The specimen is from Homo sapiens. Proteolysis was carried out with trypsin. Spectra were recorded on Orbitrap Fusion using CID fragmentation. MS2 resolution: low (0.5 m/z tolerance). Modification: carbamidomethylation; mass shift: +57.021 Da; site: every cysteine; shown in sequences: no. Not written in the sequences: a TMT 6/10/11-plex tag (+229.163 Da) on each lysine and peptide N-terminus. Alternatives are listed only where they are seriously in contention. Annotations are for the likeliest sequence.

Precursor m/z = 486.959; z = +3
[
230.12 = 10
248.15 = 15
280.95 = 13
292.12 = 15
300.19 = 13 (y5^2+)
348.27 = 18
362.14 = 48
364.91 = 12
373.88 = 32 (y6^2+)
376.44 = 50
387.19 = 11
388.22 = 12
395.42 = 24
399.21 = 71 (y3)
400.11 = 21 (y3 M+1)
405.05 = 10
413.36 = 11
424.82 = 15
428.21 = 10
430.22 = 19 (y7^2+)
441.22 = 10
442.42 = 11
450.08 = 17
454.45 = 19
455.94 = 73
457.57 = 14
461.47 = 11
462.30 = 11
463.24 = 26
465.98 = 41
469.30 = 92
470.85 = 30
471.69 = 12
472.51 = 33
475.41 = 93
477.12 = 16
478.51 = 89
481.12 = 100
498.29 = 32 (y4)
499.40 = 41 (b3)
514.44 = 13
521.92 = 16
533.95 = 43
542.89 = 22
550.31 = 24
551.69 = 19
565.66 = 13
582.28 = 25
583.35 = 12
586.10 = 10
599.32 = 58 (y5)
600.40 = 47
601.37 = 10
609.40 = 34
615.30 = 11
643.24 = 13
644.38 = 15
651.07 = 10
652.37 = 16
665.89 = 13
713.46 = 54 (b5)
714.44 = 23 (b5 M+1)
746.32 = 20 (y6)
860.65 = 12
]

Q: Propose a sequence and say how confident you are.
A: VGITLFTVSHR, 99%

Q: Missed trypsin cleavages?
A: Count: 0.

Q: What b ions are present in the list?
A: b3 and b5.

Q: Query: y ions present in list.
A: y3, y4, y5, y6 and y7.

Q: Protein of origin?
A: ATP-binding cassette sub-family D member 3 (ABCD3, P28288), residues 616 to 626.